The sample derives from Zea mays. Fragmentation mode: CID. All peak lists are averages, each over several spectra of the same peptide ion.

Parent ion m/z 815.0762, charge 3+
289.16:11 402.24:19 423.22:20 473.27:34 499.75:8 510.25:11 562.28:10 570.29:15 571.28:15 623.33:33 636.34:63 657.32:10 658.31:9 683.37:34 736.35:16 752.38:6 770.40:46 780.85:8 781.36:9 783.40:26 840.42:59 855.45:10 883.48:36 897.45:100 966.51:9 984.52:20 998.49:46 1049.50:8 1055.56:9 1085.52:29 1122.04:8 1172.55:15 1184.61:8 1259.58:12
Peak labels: y2 +NR 289.16, y3 +I 402.24, y4 +A 473.27, y5 +Y 636.34, y6 +F 783.40, y7 +G 840.42, y8 +G 897.45, y9 +T 998.49, y9^2 499.75, y10 +S 1085.52, y11 +S 1172.55, y12 +S 1259.58, y15^2 +TAE 780.85, y21^2 1122.04, b5 510.25, b6 +I 623.33, b7 +F 770.40, b8 +L 883.48, b9 +T 984.52, b10 +A 1055.56, b11 +E 1184.61, b7-18 752.38, b9-18 966.51, int. PDPI 423.22, int. PDPIF 570.29, int. PDPIFL 683.37, y15^2+i 781.36
Rank 1: ISPDPIFLTAESSSTGGFYAINR [99%]
Mods: none | Molecular formula: C110H167N27O36 | Theoretical neutral mass: 2442.2067 Da | Explained intensity: 90% | Order taken from the database: I1-S2, P3-P5, N22-R23